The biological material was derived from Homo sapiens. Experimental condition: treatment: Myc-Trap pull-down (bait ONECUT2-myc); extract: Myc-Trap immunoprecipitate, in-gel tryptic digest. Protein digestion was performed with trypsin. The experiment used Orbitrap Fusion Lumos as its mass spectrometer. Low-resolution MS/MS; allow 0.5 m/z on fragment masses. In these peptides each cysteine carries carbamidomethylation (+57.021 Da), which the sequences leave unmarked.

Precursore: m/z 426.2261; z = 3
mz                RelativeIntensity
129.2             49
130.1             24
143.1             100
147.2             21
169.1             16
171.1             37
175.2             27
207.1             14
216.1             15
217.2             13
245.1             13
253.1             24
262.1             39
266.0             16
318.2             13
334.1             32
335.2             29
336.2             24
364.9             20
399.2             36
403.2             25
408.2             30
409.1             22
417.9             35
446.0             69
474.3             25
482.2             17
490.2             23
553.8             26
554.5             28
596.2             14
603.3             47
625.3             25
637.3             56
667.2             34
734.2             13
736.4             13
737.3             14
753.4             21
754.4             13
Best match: AVSEHQLLHDK (prob. 0.99)
Precursor error: -0.5 ppm
Intensity explained: 46%
Bonds covered: 8 of 10
Neutral mass: 1275.656 Da
Stretches of unproven order: S3-E4
Peaks accounted for:
y1: 147.2
y2: 262.1
y3: 399.2
y5: 625.3
y6: 753.4
y7^2: 446.0
y9^2: 553.8
y10^2: 603.3
b2: 171.1
y1-18: 129.2
y2-17: 245.1
y6-17: 736.4
a2: 143.1
y6 13C: 754.4